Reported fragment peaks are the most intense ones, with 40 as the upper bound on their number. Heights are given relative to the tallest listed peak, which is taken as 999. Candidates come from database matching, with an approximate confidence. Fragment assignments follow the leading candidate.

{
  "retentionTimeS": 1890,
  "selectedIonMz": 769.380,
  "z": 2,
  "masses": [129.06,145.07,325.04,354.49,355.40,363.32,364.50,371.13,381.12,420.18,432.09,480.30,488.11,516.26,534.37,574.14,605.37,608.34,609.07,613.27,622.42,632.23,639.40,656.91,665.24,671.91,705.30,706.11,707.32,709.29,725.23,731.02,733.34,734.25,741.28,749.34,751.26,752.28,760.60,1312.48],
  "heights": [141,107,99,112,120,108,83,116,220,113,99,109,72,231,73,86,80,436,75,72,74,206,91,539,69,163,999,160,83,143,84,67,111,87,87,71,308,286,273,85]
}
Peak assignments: 420.18 y4 or b4, 432.09 y9 2+, 608.34 y13 2+, 622.42 y6, 656.91 y14 2+, 705.30 y15 2+, 709.29 y7, 749.34 y8-NH3, 760.60 precursor-H2O 2+, 1312.48 y14
Top candidate: KPPPPASPGSSDSSAR
Confidence: 0.90
Formula: C64H104N20O24
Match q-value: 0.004
Precursor neutral mass: 1536.745 Da
Order taken from the database: P4-S7, P8-G9, S11-R16

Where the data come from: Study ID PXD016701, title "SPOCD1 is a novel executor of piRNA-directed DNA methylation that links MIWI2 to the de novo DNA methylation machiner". Organism(s): Mus musculus. Sample details: material: foetal testis; time: embryonic day 16.5; genotype: wild type; treatment: benzonase; extract: anti-HA immunoprecipitation. The enzyme used for digestion was trypsin. Recorded with HCD fragmentation (instrument: Orbitrap Fusion Lumos). Fragment masses are of low resolution, good to about 0.5 m/z.